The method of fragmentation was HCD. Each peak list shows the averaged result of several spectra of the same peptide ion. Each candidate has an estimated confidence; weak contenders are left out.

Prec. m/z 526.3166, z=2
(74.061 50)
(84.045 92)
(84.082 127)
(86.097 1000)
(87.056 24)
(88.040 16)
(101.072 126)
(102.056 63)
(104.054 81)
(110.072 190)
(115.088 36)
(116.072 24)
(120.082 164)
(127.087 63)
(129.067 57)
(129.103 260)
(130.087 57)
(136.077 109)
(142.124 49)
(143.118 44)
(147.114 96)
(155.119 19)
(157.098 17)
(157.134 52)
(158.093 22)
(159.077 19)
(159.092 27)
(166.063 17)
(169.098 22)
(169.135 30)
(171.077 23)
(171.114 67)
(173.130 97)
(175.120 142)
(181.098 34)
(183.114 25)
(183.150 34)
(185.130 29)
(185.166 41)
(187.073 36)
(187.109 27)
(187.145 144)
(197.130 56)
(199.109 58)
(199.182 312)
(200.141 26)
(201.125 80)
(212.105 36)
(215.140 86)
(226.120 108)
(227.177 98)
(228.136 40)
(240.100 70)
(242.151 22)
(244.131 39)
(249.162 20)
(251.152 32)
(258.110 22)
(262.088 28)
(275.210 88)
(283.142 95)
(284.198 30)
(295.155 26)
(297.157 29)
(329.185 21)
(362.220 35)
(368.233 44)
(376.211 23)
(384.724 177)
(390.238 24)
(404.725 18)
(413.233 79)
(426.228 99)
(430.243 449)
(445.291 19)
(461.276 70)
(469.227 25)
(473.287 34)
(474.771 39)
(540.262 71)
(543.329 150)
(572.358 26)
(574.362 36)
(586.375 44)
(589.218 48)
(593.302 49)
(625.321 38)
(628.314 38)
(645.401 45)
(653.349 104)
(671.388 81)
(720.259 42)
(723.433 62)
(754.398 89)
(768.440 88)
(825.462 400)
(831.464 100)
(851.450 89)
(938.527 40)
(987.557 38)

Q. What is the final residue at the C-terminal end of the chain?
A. Arginine, i.e. R.

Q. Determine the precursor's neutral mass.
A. 1050.619 Da [(m/z − 1.00728) × 2].

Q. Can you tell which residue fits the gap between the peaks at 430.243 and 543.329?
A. The spacing of 113.086 matches leucine or isoleucine (L/I), whose residue mass is 113.084.

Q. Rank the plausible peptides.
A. LLGPQLPGTR
Confidence: 99%

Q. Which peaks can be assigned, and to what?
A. 86.097 is Imm-L/I | 430.243 is y4 | 825.462 is y8 | 199.182 is a2 | 384.724 is y7(2+) | 543.329 is y5 | 175.120 is y1 | 101.072 is Imm-Q | 226.120 is int. PQ | 227.177 is b2 | 283.142 is int. GPQ | 84.045 is Imm-Q-NH3 | 768.440 is y7 | 671.388 is y6 | 413.233 is y8(2+) | 171.114 is int. LG | 74.061 is Imm-T | 143.118 is int. LG-CO | 284.198 is b3 | 376.211 is y7-NH3(2+) | 158.093 is y1-NH3 | 242.151 is int. QL | 159.077 is int. GT | 404.725 is y8-NH3(2+)

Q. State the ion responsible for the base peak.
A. You are looking at Imm-L/I at m/z 86.097, which corresponds to the immonium ion of leucine or isoleucine.

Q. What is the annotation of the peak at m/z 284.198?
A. It is b3 at m/z 284.198: the first 3 residues (LLG), charge 1+.